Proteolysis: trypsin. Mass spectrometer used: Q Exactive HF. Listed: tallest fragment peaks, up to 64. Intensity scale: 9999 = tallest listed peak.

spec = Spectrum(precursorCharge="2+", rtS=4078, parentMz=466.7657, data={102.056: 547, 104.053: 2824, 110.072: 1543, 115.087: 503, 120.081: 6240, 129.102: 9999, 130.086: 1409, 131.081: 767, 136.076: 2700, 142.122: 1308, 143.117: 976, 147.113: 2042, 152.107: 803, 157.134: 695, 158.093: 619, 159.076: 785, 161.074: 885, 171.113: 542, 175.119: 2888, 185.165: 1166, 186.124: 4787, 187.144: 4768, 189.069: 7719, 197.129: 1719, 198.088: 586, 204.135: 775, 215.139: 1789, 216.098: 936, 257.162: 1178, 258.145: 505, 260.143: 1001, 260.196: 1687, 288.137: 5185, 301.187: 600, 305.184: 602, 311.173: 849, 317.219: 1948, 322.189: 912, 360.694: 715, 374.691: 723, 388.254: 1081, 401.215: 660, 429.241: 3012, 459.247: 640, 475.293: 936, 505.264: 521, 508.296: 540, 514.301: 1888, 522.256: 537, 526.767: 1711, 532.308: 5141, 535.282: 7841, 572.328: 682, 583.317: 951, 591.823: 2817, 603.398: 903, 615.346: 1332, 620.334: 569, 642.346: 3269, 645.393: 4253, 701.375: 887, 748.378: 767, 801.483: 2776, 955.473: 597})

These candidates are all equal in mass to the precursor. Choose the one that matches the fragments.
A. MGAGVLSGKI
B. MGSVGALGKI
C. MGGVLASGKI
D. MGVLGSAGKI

Option D.

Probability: 99%
Annotation:
mz,ion
104.053,imm. M
161.074,a2
189.069,b2
198.088,internal-GSA-H2O
216.098,internal-GSA
257.162,internal-AGK
258.145,y6-NH3++
260.143,a3
260.196,y2
288.137,b3
317.219,y3
388.254,y4
401.215,b4
475.293,y5
514.301,y6-H2O
532.308,y6
645.393,y7
801.483,y9